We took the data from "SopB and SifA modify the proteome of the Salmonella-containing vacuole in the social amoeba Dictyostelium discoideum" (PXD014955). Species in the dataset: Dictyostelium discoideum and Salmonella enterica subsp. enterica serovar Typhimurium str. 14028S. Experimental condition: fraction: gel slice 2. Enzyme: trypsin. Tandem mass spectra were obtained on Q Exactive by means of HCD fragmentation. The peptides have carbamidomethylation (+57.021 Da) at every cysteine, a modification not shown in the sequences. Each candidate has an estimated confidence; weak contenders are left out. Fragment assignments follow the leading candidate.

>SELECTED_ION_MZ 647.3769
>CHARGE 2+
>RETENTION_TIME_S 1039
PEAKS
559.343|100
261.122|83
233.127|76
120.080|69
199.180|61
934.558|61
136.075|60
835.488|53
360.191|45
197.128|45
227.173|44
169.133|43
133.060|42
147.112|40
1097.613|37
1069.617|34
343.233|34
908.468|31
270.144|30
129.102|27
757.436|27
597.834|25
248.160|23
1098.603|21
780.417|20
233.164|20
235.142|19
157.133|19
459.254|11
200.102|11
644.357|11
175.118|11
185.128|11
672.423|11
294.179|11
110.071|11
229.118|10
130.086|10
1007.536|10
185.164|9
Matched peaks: 147.112 is y1 +K; 248.160 is y2 +T; 559.343 is y5 +PTL; 672.423 is y6 +L; 835.488 is y7 +Y; 934.558 is y8 +V; 1097.613 is y9 +Y; 597.834 is y10++ +P; 197.128 is b2 +VP; 360.191 is b3 +Y; 459.254 is b4 +V; 129.102 is y1-H2O; 130.086 is y1-NH3; 343.233 is y3-H2O; 169.133 is a2; 233.127 is int(PY-CO); 261.122 is int(PY); 136.075 is immonium Y
Ranked matches:
  VPYVYLPTLTK | 99%
Calculated monoisotopic mass: 1292.7380 Da
Explained intensity: 60%
Bonds covered: 8 of 10
Protein match: sphingolipid 4-desaturase (desA, Q55D94)
Location: 309-319
Taxon: Dictyostelium discoideum
Neutral mass: 1292.739 Da
Residues whose order the peaks leave open: P7-L9